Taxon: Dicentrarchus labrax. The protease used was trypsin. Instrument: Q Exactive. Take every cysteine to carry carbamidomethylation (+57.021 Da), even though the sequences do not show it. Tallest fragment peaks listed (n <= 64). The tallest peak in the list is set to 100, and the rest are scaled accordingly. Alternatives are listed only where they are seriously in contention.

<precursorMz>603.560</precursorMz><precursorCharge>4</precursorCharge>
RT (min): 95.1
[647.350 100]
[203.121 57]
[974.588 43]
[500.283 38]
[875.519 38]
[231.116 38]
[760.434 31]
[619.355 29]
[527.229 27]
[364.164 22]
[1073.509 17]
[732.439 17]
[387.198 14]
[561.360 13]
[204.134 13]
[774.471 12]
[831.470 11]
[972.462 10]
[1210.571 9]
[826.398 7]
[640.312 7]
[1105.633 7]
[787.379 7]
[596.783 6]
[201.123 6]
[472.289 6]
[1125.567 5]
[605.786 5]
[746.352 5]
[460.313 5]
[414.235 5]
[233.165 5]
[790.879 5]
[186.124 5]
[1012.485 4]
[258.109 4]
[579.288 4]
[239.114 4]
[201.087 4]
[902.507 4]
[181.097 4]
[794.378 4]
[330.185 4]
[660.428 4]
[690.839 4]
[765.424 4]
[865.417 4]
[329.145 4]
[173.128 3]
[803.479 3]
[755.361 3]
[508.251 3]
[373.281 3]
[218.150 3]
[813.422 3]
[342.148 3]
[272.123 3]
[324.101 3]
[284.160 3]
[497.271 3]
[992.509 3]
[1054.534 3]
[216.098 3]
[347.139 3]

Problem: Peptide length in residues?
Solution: The peptide has 21 residues.

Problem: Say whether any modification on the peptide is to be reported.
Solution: None to report.

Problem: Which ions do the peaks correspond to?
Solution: 647.350 [b5], 500.283 [b4], 760.434 [b6], 619.355 [a5], 527.229 [y4], 364.164 [y3], 1073.509 [y9], 732.439 [a6], 387.198 [b3], 204.134 [y2], 831.470 [b7], 972.462 [y8], 1210.571 [y10], 826.398 [y15^2+], 640.312 [y5], 787.379 [y6], 596.783 [y10-H2O^2+], 472.289 [a4], 605.786 [y10^2+], 746.352 [y13-H2O^2+], 790.879 [y14^2+], 186.124 [y2-H2O], 258.109 [AEG internal], 239.114 [HT internal], 201.087 [AE internal], 902.507 [b8], 690.839 [y12^2+], 329.145 [AAEG internal], 803.479 [a7], 755.361 [y13^2+], 272.123 [AAE internal], 324.101 [YC internal], 347.139 [y3-NH3]

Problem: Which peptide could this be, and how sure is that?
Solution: RTELFIAAEGIHTGQFIYCGK (confidence 99%)

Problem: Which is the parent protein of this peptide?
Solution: Large ribosomal subunit protein uL2 (rpl8, A0A8C4EQM8), residues 72 to 92.

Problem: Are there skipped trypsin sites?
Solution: The peptide has 1, after R1.

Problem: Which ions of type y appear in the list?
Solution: y2, y3, y4, y5, y6, y8, y9, y10, y12, y13, y14 and y15.